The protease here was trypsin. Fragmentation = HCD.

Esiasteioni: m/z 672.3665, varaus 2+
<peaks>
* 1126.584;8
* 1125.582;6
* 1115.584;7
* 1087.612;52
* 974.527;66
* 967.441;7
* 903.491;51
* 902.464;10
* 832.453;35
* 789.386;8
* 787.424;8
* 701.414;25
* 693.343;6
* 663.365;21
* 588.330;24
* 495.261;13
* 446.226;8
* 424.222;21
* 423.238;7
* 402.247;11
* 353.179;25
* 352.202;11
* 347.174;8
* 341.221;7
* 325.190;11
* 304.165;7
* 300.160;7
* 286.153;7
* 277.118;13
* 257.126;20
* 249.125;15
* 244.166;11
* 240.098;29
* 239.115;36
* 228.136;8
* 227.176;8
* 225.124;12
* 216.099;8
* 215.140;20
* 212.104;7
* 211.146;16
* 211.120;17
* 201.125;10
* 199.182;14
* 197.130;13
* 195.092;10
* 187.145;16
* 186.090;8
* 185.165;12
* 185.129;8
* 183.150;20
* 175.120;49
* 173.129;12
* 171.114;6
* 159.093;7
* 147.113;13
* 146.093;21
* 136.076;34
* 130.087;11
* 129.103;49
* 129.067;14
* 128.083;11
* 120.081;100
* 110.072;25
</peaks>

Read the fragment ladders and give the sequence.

Since the precursor at m/z 672.3665 has charge 2+, its neutral mass is 1342.718 Da.

y ladder, starting at 19.018 for water plus a proton, read from the C-terminus:
y1 175.120: +156.102 = R
y3 402.247: +227.127 = a gap that fits A + R, or L/I + N, or Q + V (order open)
y4 588.330: +186.083 = W
y5 701.414: +113.084 = L/I
y6 832.453: +131.039 = M
y7 903.491: +71.038 = A
y8 974.527: +71.036 = A
y9 1087.612: +113.085 = L/I
Delta mass, final y ion to intact peptide (MH+): 256.11 = perhaps Q + Q

Result: <256.11>LAAMLW<227.127>R, incomplete where a mass is shown. L = Leu or Ile.

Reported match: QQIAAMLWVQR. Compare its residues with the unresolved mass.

256.11: QQ, 256.117 by calculation
227.127: VQ, 227.127 by calculation
Its calculated mass is 1342.718 Da, and the precursor gives 1342.718.

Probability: 99%
Marked peaks: 159.093 imm. W | 175.120 y1 | 185.129 internal IA | 228.136 internal VQ | 239.115 b2-18 | 240.098 b2-17 | 257.126 b2 | 286.153 y2-17 | 352.202 b3-18 | 402.247 y3 | 423.238 b4-18 | 424.222 b4-17 | 495.261 b5-17 | 588.330 y4 | 663.365 prec-18^2+ | 701.414 y5 | 832.453 y6 | 903.491 y7 | 974.527 y8 | 1087.612 y9